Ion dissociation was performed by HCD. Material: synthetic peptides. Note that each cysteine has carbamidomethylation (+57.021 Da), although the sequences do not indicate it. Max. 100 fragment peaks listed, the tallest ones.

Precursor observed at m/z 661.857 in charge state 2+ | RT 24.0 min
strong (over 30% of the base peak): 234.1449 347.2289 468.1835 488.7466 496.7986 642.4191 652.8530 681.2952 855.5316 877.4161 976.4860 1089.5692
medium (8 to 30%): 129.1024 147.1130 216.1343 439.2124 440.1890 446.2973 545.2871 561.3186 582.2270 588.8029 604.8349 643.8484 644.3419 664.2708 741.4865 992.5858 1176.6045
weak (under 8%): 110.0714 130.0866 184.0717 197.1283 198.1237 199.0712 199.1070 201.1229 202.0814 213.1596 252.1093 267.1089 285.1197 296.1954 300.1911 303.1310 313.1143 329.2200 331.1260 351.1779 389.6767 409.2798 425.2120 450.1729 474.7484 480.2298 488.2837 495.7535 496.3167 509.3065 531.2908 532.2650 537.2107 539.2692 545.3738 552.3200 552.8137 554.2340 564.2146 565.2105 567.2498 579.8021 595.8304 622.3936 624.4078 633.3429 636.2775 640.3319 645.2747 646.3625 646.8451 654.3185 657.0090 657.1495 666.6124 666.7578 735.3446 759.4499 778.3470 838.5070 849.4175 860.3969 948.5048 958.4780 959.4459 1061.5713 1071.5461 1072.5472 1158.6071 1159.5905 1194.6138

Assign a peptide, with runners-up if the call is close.
GGSEHNVPVVISK
Reliability: 0.99

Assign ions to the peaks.
  234.1449 y2+
  681.2952 b7+
  642.4191 y6+
  652.8530 parent-H2O++
  976.4860 b10+
  496.7986 y9++
  1089.5692 b11+
  347.2289 y3+
  855.5316 y8+
  877.4161 b9+
  468.1835 b5+
  488.7466 b10++
  582.2270 b6+
  147.1130 y1+
  741.4865 y7+
  446.2973 y4+
  216.1343 y2-H2O+
  604.8349 y11++
  440.1890 a5+
  129.1024 y1-H2O+
  439.2124 b9++
  992.5858 y9+
  1176.6045 b12+
  561.3186 y10++
  545.2871 b11++
  588.8029 b12++
  664.2708 b7-NH3+
  313.1143 b4-H2O+
  633.3429 y12++
  389.6767 b8++
  130.0866 y1-NH3+
  296.1954 internal-VPV
  552.3200 y10-H2O++
  329.2200 y3-H2O+
  110.0714 immonium H
  409.2798 internal-PVVI
  450.1729 b5-H2O+
  202.0814 b3+
  1061.5713 a11+
  778.3470 b8+
  267.1089 internal-EH
  958.4780 b10-H2O+
  201.1229 internal-IS
  595.8304 y11-H2O++
  252.1093 internal-HN
  331.1260 b4+
  849.4175 a9+
  1072.5472 b11-NH3+
  303.1310 a4+
  554.2340 a6+
  624.4078 y6-H2O+
  184.0717 b3-H2O+
  488.2837 y9-NH3++
  579.8021 b12-H2O++
  838.5070 y8-NH3+
  300.1911 internal-VIS
  860.3969 b9-NH3+
  496.3167 internal-PVVIS
  564.2146 b6-H2O+
  213.1596 internal-VI
  197.1283 internal-VP
  351.1779 internal-HNV
  480.2298 b10-NH3++

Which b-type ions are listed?
b3, b4, b5, b6, b7, b8, b9, b10, b11 and b12.

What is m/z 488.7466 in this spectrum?
The peak at m/z 488.7466 comes from b10++, that is, the first 10 residues (GGSEHNVPVV), charge 2+.

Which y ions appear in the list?
y1, y2, y3, y4, y6, y7, y8, y9, y10, y11 and y12.